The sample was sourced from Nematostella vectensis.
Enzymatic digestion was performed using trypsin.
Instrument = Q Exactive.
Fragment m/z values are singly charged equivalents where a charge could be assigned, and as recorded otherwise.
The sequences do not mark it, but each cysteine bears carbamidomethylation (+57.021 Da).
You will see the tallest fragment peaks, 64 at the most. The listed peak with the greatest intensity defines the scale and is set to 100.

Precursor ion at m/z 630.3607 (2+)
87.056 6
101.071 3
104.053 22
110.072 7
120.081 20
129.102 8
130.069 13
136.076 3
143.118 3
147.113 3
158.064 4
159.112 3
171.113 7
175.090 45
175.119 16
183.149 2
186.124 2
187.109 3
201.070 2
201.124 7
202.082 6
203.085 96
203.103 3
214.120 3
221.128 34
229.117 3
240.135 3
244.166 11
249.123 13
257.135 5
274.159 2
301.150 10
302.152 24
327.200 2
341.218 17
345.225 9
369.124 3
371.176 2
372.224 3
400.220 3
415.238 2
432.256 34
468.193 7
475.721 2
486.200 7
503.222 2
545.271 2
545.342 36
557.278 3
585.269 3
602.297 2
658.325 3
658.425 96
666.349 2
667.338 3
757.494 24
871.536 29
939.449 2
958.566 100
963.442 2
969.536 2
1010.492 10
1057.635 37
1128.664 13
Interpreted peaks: y9 = 958.566, y6 = 658.425, b2 = 203.085, a2 = 175.090, y10 = 1057.635, y5 = 545.342, y4 = 432.256, y8 = 871.536, y7 = 757.494, b3 = 302.152, immonium M = 104.053, y1 = 175.119, y11 = 1128.664, internal VSN = 301.150, y3 = 345.225, internal AV = 171.113, b5-17 = 486.200, internal IS = 201.124, internal SN = 202.082, immonium N = 87.056, b6-17 = 585.269, internal VSNV = 400.220, internal VS-28 = 159.112, internal VS = 187.109, internal AV-28 = 143.118, internal NV = 214.120, internal NV-28 = 186.124, b4-18 = 371.176, b6 = 602.297, b5 = 503.222, a3 = 274.159, internal NVL = 327.200
Rank 1: MAVSNVLISGLR (0.99)
Modified residues: none; Elemental formula: C54H98N16O16S; Precursor mass error: +0.1 ppm; Explained intensity: 76%; Bond coverage: 10 of 11; Measured neutral mass: 1258.707 Da; Order not shown by the fragments: G10-L11